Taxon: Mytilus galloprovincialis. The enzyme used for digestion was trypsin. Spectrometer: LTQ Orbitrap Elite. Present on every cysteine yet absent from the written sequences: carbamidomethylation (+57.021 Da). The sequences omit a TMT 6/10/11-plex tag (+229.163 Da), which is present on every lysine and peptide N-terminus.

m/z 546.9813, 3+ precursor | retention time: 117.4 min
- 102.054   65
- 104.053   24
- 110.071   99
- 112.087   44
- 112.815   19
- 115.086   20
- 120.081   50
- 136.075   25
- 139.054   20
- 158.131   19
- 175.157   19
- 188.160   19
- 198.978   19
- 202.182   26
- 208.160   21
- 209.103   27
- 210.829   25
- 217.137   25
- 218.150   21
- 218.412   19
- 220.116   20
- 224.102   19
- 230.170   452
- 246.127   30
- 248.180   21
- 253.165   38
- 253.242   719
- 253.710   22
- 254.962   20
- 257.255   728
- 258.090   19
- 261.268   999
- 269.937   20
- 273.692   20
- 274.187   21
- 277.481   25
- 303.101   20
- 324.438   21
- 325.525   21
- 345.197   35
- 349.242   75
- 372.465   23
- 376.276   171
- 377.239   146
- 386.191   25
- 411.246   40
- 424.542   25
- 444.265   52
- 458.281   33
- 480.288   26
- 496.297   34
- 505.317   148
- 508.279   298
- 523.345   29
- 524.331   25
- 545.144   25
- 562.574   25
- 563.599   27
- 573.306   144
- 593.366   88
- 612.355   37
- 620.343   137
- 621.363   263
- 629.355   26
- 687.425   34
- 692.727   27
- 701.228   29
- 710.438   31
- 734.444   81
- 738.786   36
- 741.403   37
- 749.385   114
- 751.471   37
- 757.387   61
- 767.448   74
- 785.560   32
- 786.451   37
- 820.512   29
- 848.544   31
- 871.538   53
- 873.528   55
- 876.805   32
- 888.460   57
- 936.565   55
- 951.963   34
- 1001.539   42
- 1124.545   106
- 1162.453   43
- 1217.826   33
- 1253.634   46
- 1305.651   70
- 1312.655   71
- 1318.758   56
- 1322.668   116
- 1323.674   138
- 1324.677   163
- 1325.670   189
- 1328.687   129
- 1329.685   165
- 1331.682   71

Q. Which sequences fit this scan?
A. FMILREDEK
How sure: 0.99

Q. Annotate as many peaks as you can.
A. 376.276 is y1 | 505.317 is y2 | 253.165 is y2^2 | 620.343 is y3 | 749.385 is y4 | 377.239 is b1 | 508.279 is b2 | 621.363 is b3 | 734.444 is b4 | 888.460 is y5-NH3 | 1001.539 is y6-NH3 | 873.528 is b5-NH3 | 349.242 is a1 | 480.288 is a2 | 593.366 is a3 | 102.054 is Imm-E | 104.053 is Imm-M | 112.087 is Imm-R-NH3 | 120.081 is Imm-F | 230.170 is tag ion